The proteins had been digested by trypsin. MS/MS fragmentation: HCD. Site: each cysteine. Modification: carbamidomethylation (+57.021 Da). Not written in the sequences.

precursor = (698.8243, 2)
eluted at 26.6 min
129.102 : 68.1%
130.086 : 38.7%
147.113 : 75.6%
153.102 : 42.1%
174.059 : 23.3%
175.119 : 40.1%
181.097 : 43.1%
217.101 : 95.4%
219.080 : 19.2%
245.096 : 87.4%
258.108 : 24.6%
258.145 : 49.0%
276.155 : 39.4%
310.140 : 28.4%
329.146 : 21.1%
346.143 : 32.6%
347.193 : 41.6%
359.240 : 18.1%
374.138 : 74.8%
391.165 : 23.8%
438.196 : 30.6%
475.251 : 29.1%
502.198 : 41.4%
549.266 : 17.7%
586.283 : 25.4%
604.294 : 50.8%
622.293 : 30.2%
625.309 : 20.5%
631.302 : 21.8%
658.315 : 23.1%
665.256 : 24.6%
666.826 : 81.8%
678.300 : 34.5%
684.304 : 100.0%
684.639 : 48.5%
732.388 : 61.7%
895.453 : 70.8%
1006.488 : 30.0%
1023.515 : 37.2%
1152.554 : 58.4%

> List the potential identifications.
#1 (+42.01)-MAEQYKEQAEK	0.99

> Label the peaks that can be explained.
mz,ion
147.113,y1 +K
276.155,y2 +E
347.193,y3 +A
475.251,y4 +Q
604.294,y5 +E
732.388,y6 +K
895.453,y7 +Y
1023.515,y8 +Q
1152.554,y9 +E
174.059,b1 +(+42.01)-M
245.096,b2 +A
374.138,b3 +E
502.198,b4 +Q
665.256,b5 +Y
129.102,y1-H2O
130.086,y1-NH3
258.145,y2-H2O
586.283,y5-H2O
1006.488,y8-NH3
217.101,a2
346.143,a3
258.108,internal EQ
329.146,internal AEQ
549.266,internal EQYK

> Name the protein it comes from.
Myosin-11 (MYH11, P35749), residues 1864 to 1874.

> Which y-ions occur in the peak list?
y1, y2, y3, y4, y5, y6, y7, y8 and y9.

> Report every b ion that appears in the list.
b1, b2, b3, b4 and b5.